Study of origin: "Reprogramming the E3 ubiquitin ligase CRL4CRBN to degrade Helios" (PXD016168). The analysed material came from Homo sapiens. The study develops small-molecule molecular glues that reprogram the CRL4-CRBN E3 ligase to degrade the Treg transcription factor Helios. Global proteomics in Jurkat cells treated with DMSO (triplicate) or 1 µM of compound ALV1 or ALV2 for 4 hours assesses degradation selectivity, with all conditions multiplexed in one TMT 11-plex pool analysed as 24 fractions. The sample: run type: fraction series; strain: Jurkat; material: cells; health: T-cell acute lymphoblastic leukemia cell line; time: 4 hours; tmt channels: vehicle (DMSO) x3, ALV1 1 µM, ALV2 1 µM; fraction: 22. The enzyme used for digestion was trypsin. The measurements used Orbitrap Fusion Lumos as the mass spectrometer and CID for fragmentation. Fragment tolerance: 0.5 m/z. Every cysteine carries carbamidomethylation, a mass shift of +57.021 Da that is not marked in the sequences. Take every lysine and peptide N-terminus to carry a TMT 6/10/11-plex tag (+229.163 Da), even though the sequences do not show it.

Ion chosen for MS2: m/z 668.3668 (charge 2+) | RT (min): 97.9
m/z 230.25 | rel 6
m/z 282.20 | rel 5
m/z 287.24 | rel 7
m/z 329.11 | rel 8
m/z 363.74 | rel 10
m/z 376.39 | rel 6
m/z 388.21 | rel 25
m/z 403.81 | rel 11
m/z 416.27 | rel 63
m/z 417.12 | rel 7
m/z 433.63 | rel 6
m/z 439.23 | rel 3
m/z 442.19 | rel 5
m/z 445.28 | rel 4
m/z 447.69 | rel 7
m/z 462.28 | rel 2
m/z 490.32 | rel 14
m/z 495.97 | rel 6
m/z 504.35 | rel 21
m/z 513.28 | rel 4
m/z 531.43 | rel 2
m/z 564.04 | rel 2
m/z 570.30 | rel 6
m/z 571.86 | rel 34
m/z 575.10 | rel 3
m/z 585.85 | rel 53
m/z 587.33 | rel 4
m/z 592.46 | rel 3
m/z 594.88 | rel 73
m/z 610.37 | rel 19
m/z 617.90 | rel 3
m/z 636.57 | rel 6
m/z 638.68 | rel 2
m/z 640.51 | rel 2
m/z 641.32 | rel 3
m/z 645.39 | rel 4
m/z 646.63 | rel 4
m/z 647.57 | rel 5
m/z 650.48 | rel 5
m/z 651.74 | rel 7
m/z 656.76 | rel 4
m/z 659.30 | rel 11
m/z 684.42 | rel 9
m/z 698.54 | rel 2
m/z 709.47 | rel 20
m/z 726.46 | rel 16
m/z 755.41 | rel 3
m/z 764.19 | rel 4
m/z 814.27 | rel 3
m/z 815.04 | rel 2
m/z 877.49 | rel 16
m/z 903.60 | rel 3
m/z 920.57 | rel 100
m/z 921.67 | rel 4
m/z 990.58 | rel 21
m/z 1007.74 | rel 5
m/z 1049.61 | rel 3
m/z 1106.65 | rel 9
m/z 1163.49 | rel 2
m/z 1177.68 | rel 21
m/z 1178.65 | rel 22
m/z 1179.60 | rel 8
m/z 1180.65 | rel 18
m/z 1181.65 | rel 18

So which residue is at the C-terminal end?
F = phenylalanine.

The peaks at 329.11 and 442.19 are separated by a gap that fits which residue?
The peaks are 113.08 apart, matching leucine or isoleucine (L/I) with residue mass 113.08.

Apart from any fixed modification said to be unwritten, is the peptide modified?
No modification to report.

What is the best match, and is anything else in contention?
GEPGRPALYF [0.99]

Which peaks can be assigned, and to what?
b1: 287.24
y2: 329.11
b5 2+: 363.74
a2: 388.21
b2: 416.27
b2 13C: 417.12
y3: 442.19
b8 2+: 504.35
b4: 570.30
b9 2+: 585.85
y5: 610.37
precursor-H2O 2+: 659.30
b5-NH3: 709.47
b5: 726.46
b7-NH3: 877.49
y8-NH3: 903.60
y8: 920.57
y8 13C: 921.67
b8-NH3: 990.58
b8: 1007.74
y9: 1049.61

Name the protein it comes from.
5-hydroxymethyl-dUMP N-hydrolase (DNPH1, O43598), residues 16 to 25.

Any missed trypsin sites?
No missed cleavages.